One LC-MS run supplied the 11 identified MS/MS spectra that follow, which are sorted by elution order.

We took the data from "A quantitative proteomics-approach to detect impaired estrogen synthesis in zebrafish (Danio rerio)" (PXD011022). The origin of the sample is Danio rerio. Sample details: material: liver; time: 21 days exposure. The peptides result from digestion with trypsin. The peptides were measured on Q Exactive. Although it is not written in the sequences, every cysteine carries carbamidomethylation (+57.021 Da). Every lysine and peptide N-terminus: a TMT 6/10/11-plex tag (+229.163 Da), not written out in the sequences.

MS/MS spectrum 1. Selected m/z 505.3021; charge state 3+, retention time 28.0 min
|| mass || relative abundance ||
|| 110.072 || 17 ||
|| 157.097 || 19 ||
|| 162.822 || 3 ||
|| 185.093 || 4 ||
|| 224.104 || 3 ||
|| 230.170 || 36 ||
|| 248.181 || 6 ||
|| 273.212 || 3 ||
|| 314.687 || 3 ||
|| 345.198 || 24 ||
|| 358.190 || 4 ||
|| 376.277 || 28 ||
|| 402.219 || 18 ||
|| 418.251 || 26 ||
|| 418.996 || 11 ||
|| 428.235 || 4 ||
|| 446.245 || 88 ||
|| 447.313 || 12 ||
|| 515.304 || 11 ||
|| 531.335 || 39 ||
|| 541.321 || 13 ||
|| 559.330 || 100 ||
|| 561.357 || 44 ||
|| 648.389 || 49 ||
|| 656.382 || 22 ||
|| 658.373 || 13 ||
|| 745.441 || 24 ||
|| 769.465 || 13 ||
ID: DTIPIPSGGAK
P(correct): 99%
Cleavages seen: 9 of 10; Organism: Danio rerio; Order not shown by the fragments: none
Ion assignments: internal PS-CO at 157.10 | internal PS at 185.09 | tag ion at 230.17 | b_1 at 345.20 | y_1 at 376.28 | a_2 at 418.25 | b_2-H2O at 428.24 | b_2 at 446.25 | y_2 at 447.31 | a_3 at 531.34 | b_3-H2O at 541.32 | b_3 at 559.33 | y_4 at 561.36 | y_5 at 648.39 | b_4 at 656.38 | y_6 at 745.44 | b_5 at 769.47

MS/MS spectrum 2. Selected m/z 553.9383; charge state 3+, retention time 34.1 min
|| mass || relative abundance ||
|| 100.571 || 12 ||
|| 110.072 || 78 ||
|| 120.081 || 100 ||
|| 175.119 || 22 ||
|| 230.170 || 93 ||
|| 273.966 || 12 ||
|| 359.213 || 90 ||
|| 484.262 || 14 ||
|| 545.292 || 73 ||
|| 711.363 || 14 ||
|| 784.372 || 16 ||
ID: EWPSFDANTAHR
P(correct): 90%
Cleavages seen: 5 of 11; Organism: Danio rerio; Order not shown by the fragments: P3-F5, D6-N8, T9-H11
Ion assignments: imm H at 110.07 | imm F at 120.08 | y_1 at 175.12 | tag ion at 230.17 | b_1 at 359.21 | y_4 at 484.26 | b_2 at 545.29 | b_4-H2O at 711.36 | y_7 at 784.37

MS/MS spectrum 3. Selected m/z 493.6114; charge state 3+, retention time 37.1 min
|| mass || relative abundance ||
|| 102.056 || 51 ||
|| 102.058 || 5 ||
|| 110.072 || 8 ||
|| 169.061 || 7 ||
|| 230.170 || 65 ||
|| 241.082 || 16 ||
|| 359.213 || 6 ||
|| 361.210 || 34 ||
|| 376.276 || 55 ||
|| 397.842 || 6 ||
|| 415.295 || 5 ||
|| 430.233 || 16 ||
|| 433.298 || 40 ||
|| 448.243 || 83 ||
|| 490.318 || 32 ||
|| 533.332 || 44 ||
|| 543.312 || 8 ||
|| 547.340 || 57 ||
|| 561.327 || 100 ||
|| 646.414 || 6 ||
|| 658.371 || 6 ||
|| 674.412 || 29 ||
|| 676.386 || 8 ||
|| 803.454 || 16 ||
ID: MSLIEEGGGK
P(correct): 99%
Cleavages seen: 9 of 9; Organism: Danio rerio; Order not shown by the fragments: none
Ion assignments: imm E at 102.06 | tag ion at 230.17 | b_1 at 361.21 | y_1 at 376.28 | b_2-H2O at 430.23 | y_2 at 433.30 | b_2 at 448.24 | y_3 at 490.32 | a_3 at 533.33 | b_3-H2O at 543.31 | y_4 at 547.34 | b_3 at 561.33 | a_4 at 646.41 | y_5-H2O at 658.37 | b_4 at 674.41 | y_5 at 676.39 | b_5 at 803.45

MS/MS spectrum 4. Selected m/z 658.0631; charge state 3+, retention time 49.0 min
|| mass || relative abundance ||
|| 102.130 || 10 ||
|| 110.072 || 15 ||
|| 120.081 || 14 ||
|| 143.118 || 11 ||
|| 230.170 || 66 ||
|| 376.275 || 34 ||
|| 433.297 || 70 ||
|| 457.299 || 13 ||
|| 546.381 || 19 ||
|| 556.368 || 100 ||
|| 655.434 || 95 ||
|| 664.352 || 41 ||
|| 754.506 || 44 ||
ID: AVGVVVATGVNTEIGK
P(correct): 90%
Cleavages seen: 7 of 15; Organism: Danio rerio; Order not shown by the fragments: A1-G3, A7-E13
Ion assignments: tag ion at 230.17 | y_1 at 376.28 | y_2 at 433.30 | b_3 at 457.30 | y_3 at 546.38 | b_4 at 556.37 | b_5 at 655.43 | b_6 at 754.51

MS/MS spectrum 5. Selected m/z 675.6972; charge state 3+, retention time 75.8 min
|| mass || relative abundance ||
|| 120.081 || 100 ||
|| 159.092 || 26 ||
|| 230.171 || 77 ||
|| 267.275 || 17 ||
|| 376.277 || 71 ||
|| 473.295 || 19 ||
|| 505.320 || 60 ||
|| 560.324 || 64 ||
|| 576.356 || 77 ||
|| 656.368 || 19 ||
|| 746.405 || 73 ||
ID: GVSSWFNNAASVAEK
P(correct): 90%
Cleavages seen: 6 of 14; Organism: Danio rerio; Order not shown by the fragments: G1-S3, F6-V12
Ion assignments: imm F at 120.08 | imm W at 159.09 | tag ion at 230.17 | y_1 at 376.28 | b_3 at 473.30 | y_2 at 505.32 | b_4 at 560.32 | y_3 at 576.36 | b_5 at 746.41

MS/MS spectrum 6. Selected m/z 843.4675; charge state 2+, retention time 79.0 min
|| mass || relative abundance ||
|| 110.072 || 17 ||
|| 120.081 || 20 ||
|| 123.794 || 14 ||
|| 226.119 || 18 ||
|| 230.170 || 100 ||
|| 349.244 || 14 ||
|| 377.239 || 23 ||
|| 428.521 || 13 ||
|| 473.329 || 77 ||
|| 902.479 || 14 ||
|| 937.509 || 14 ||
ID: FPQFSFTEPK
P(correct): 90%
Cleavages seen: 3 of 9; Organism: Danio rerio; Order not shown by the fragments: P2-F4, S5-E8, P9-K10
Ion assignments: imm F at 120.08 | internal PQ at 226.12 | tag ion at 230.17 | a_1 at 349.24 | b_1 at 377.24 | y_2 at 473.33 | y_6 at 937.51

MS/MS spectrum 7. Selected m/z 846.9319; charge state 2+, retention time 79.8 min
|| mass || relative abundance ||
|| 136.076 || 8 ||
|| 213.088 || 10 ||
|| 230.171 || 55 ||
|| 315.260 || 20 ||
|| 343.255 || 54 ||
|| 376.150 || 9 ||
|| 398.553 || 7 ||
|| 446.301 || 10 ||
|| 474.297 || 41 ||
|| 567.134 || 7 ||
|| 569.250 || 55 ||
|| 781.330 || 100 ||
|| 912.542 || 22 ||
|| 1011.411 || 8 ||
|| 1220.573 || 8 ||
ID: LMPILDPDYACR
P(correct): 90%
Cleavages seen: 4 of 11; Organism: Danio rerio; Order not shown by the fragments: P3-D6, P7-D8, Y9-R12
Ion assignments: imm Y at 136.08 | internal DP at 213.09 | tag ion at 230.17 | a_1 at 315.26 | b_1 at 343.26 | internal PDY at 376.15 | a_2 at 446.30 | b_2 at 474.30 | y_4 at 569.25 | y_6 at 781.33 | b_6 at 912.54

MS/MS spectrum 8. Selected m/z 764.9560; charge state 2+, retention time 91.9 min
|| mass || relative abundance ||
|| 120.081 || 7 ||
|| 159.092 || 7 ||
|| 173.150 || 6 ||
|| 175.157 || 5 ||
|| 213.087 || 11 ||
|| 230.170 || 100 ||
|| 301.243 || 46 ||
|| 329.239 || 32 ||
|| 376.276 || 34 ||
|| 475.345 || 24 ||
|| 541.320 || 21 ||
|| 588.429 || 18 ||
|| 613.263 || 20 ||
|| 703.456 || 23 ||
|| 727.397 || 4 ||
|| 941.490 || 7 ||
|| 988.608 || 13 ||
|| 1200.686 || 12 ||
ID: VPDWVDIVK
P(correct): 99%
Cleavages seen: 7 of 8; Organism: Danio rerio; Order not shown by the fragments: P2-D3
Ion assignments: imm W at 159.09 | internal PD at 213.09 | tag ion at 230.17 | a_1 at 301.24 | b_1 at 329.24 | y_1 at 376.28 | y_2 at 475.35 | b_3 at 541.32 | y_3 at 588.43 | internal PDWVD at 613.26 | y_4 at 703.46 | b_4 at 727.40 | b_6 at 941.49 | y_6 at 988.61 | y_8 at 1200.69

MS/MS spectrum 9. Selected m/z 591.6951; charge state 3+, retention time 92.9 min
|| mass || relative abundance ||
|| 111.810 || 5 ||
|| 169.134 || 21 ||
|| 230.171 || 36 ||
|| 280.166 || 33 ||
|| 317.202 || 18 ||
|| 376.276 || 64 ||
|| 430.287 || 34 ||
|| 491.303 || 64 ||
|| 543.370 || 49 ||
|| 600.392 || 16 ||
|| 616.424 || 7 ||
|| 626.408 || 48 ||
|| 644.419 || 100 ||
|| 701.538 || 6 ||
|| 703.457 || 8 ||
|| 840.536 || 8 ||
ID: SILTPVTELVDK
P(correct): 99%
Cleavages seen: 8 of 11; Organism: Danio rerio; Order not shown by the fragments: P5-V6, T7-E8, L9-V10
Ion assignments: tag ion at 230.17 | b_1 at 317.20 | y_1 at 376.28 | b_2 at 430.29 | y_2 at 491.30 | b_3 at 543.37 | a_4 at 616.42 | b_4-H2O at 626.41 | b_4 at 644.42 | y_4 at 703.46 | b_6 at 840.54

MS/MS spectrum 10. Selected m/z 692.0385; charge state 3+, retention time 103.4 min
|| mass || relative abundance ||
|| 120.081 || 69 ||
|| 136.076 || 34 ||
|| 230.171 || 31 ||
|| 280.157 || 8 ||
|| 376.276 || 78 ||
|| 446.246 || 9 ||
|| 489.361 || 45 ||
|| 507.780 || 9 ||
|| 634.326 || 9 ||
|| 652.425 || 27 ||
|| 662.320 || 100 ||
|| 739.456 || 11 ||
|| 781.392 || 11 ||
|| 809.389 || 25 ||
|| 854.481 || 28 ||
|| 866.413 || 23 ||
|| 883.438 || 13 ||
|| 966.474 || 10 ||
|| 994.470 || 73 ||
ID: TDSEFGQLIDSYIK
P(correct): 99%
Cleavages seen: 10 of 13; Organism: Danio rerio; Order not shown by the fragments: T1-D2, S3-E4
Ion assignments: imm F at 120.08 | imm Y at 136.08 | tag ion at 230.17 | y_1 at 376.28 | b_2 at 446.25 | y_2 at 489.36 | a_4 at 634.33 | y_3 at 652.43 | b_4 at 662.32 | y_4 at 739.46 | a_5 at 781.39 | b_5 at 809.39 | y_5 at 854.48 | b_6 at 866.41 | a_7 at 966.47 | b_7 at 994.47

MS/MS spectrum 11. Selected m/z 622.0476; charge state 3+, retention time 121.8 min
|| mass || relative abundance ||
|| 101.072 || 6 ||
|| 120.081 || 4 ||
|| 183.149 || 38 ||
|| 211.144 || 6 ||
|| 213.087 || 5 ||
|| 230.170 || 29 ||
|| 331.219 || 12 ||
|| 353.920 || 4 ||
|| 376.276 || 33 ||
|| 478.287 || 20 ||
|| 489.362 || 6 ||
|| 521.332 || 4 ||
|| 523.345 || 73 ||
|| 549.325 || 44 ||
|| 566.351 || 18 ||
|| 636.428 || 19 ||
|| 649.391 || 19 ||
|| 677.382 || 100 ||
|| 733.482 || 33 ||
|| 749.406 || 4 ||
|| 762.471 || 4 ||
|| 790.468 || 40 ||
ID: TFAQLILDPIFK
P(correct): 99%
Cleavages seen: 9 of 11; Organism: Danio rerio; Order not shown by the fragments: I6-D8
Ion assignments: imm Q at 101.07 | imm F at 120.08 | internal PI-CO at 183.15 | internal PI at 211.14 | internal DP at 213.09 | tag ion at 230.17 | b_1 at 331.22 | y_1 at 376.28 | b_2 at 478.29 | a_3 at 521.33 | y_2 at 523.35 | b_3 at 549.33 | y_3 at 636.43 | a_4 at 649.39 | b_4 at 677.38 | y_4 at 733.48 | a_5 at 762.47 | b_5 at 790.47